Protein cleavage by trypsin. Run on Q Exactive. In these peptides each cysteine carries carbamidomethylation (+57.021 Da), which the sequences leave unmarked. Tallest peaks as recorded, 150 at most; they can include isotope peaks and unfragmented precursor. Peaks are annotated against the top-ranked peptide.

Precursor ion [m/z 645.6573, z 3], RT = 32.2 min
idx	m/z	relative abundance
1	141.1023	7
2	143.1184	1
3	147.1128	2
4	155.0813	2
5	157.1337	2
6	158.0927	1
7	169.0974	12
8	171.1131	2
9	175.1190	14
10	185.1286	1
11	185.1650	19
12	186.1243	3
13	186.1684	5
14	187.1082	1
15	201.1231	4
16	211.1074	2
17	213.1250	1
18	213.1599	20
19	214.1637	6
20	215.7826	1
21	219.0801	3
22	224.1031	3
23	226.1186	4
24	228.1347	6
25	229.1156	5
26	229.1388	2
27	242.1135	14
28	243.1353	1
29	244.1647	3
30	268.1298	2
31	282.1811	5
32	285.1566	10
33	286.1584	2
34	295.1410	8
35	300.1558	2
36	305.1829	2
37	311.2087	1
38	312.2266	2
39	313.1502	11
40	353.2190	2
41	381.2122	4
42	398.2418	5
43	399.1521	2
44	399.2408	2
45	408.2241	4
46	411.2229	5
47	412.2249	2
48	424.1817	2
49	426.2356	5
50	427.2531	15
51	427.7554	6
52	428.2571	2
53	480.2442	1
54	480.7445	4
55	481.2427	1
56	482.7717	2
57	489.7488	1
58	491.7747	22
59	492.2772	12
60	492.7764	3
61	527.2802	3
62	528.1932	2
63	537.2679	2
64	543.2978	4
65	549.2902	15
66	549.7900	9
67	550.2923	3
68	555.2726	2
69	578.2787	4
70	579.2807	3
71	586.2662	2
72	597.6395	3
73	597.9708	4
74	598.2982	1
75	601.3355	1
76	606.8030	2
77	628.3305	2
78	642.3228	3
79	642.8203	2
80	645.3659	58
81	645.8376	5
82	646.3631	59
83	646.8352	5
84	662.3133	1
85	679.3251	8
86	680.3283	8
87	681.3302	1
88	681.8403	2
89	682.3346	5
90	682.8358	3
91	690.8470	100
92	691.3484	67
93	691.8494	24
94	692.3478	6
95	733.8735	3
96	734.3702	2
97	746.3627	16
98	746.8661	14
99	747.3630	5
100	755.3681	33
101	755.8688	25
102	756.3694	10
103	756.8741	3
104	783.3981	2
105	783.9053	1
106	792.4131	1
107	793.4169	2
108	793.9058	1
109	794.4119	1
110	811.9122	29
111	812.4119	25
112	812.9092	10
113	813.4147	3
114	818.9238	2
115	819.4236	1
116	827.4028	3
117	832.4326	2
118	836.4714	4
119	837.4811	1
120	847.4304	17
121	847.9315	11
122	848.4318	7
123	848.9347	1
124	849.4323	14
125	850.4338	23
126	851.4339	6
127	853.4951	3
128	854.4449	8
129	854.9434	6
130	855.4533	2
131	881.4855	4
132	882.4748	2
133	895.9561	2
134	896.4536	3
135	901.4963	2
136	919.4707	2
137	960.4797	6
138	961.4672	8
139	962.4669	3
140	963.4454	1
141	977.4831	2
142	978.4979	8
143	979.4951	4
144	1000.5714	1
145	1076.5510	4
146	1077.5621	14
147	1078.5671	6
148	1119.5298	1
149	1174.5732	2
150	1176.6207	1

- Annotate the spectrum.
  175.1190 y1; 853.4951 y8; 427.2531 y8(2+); 491.7747 y9(2+); 549.2902 y10(2+); 606.8030 y11(2+); 642.3228 y12(2+); 690.8470 y13(2+); 755.3681 y14(2+); 811.9122 y15(2+); 847.4304 y16(2+); 895.9561 y17(2+); 597.6395 y17(3+); 242.1135 b3; 313.1502 b4; 426.2356 b5; 555.2726 b6; 158.0927 y1-NH3; 186.1243 y3-H2O(2+); 836.4714 y8-NH3; 482.7717 y9-H2O(2+); 681.8403 y13-H2O(2+); 682.3346 y13-NH3(2+); 746.3627 y14-H2O(2+); 224.1031 b3-H2O; 295.1410 b4-H2O; 408.2241 b5-H2O; 537.2679 b6-H2O; 285.1566 a4; 398.2418 a5; 527.2802 a6; 141.1023 int. PA-CO; 155.0813 int. GP; 157.1337 int. AL-CO; 169.0974 int. PA; 185.1286 int. AL; 226.1186 int. GPA; 243.1353 int. LE; 282.1811 int. PAL; 399.1521 int. PADD; 411.2229 int. PALE; 528.1932 int. PADDE; 286.1584 a4+i; 412.2249 int. PALE+i; 427.7554 y8(2+)+i; 428.2571 y8(2+)+2i; 492.2772 y9(2+)+i; 492.7764 y9(2+)+2i; 549.7900 y10(2+)+i; 550.2923 y10(2+)+2i; 597.9708 y17(3+)+i; 642.8203 y12(2+)+i; 682.8358 y13-NH3(2+)+i; 691.3484 y13(2+)+i; 691.8494 y13(2+)+2i; 692.3478 y13(2+)+3i; 746.8661 y14-H2O(2+)+i; 747.3630 y14-H2O(2+)+2i; 755.8688 y14(2+)+i; 756.3694 y14(2+)+2i; 756.8741 y14(2+)+3i; 812.4119 y15(2+)+i; 812.9092 y15(2+)+2i; 813.4147 y15(2+)+3i; 837.4811 y8-NH3+i; 847.9315 y16(2+)+i; 848.4318 y16(2+)+2i; 848.9347 y16(2+)+3i; 896.4536 y17(2+)+i

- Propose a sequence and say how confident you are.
  SGPALEPADDEPGRGPLTR
Match probability: 99%
Likely also present: IVVQGITGSEGTK/2 at m/z 644.86, with 147.1128 y1; 213.1599 b2; 305.1829 y3; 312.2266 b3; 578.2787 y6; 679.3251 y7; 792.4131 y8; 849.4323 y9